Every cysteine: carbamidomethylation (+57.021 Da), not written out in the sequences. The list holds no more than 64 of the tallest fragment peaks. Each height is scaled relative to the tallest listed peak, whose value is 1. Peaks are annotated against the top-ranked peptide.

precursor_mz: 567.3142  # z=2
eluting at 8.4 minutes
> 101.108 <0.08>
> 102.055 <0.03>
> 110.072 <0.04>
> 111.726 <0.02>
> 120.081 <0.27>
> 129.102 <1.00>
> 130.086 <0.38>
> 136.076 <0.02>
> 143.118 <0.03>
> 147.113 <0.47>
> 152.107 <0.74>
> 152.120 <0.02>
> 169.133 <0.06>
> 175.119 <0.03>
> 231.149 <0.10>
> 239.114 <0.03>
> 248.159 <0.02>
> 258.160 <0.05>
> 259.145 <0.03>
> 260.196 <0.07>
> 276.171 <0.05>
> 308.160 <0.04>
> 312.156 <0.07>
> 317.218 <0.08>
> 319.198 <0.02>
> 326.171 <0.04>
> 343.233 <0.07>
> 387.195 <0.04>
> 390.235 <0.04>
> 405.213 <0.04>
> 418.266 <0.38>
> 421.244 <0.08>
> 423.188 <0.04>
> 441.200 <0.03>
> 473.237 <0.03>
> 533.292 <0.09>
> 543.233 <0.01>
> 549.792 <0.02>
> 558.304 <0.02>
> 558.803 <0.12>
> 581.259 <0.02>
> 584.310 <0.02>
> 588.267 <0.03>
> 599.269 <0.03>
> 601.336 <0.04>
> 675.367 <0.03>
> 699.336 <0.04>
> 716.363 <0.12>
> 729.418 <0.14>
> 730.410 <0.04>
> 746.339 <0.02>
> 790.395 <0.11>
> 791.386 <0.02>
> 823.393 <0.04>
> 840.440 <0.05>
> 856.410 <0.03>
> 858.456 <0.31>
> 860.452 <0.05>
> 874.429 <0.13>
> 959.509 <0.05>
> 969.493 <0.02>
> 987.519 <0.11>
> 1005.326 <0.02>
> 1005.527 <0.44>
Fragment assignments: y1 at 147.113; y2 at 260.196; y3 at 317.218; y4 at 418.266; y5 at 533.292; y6 at 729.418; y7 at 858.456; y8 at 1005.527; b2 at 276.171; b3 at 405.213; b4 at 601.336; b5 at 716.363; b7 at 874.429; b8 at 987.519; y1-H2O at 129.102; y1-NH3 at 130.086; y7-H2O at 840.440; b2-H2O at 258.160; b2-NH3 at 259.145; b4-NH3 at 584.310; b5-NH3 at 699.336; b7-H2O at 856.410; b8-H2O at 969.493; a1 at 101.108; parent-H2O²⁺ at 558.304; parent-NH3²⁺ at 558.803; int EK[Crotonyl]-H2O at 308.160; int K[Crotonyl]D at 312.156; int EK[Crotonyl] at 326.171; int EK[Crotonyl]D-H2O at 423.188; int EK[Crotonyl]D at 441.200; int FEK[Crotonyl] at 473.237; int FEK[Crotonyl]D at 588.267; imm(E) at 102.055; imm(F) at 120.081
Sequence: KFEK[Crotonyl]DTGIK
Certainty: high
Modifications: crotonylation on K4; Calculated monoisotopic mass: 1132.6128 Da; Precursor error: +0.9 ppm; Backbone bonds with an ion: 8 of 8; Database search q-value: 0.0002; Taxon: Escherichia coli; Residues the ladder does not order: none

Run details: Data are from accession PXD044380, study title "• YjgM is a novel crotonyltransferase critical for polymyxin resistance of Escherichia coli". Organism(s): Escherichia coli. Conditions of this sample: material: whole-cell protein; genotype: wild type; extract: crotonyl-lysine peptide enrichment. Proteins were proteolysed with trypsin. Fragment spectra were generated by HCD and measured on Q Exactive.